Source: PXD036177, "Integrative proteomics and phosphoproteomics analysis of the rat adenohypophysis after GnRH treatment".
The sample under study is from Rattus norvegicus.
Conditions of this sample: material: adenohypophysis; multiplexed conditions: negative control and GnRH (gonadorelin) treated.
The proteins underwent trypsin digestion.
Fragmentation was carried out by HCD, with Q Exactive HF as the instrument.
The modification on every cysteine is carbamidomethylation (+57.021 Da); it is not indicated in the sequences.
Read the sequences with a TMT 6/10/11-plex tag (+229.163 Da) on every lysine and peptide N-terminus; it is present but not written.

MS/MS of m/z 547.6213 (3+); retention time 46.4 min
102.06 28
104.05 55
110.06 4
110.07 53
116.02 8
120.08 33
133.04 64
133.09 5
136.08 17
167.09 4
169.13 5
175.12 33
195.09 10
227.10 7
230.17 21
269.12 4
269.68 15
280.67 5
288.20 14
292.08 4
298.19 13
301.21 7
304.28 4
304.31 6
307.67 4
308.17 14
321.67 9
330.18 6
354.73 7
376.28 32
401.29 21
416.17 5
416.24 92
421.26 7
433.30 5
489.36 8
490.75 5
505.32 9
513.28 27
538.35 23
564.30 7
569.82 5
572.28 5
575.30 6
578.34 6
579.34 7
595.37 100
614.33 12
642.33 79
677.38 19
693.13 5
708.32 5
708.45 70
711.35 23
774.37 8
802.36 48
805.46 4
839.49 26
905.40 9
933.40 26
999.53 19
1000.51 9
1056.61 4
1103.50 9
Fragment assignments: 175.12 [y1] | 288.20 [y2] | 401.29 [y3] | 538.35 [y4] | 269.68 [y4 2+] | 595.37 [y5] | 298.19 [y5 2+] | 708.45 [y6] | 354.73 [y6 2+] | 839.49 [y7] | 999.53 [y8] | 301.21 [b1] | 416.24 [b2] | 513.28 [b3] | 642.33 [b4] | 802.36 [b5] | 933.40 [b6] | 578.34 [y5-NH3] | 614.33 [a4] | 774.37 [a5] | 905.40 [a6] | 167.09 [int GH-CO] | 195.09 [int GH] | 227.10 [int PE] | 292.08 [int CM] | 308.17 [int LGH] | 421.26 [int LGHL] | 102.06 [Imm-E] | 104.05 [Imm-M] | 110.07 [Imm-H] | 133.04 [Imm-C(cam)] | 230.17 [whole tag]
Peptide call: ADPECMLGHLLR
Confidence: very strong
Other candidates: none found
Calculated mass: 1639.8377 Da; Precursor mass error: +2.6 ppm; Share of listed intensity explained: 77%; Bonds covered: 11 of 11; Precursor neutral mass: 1639.842 Da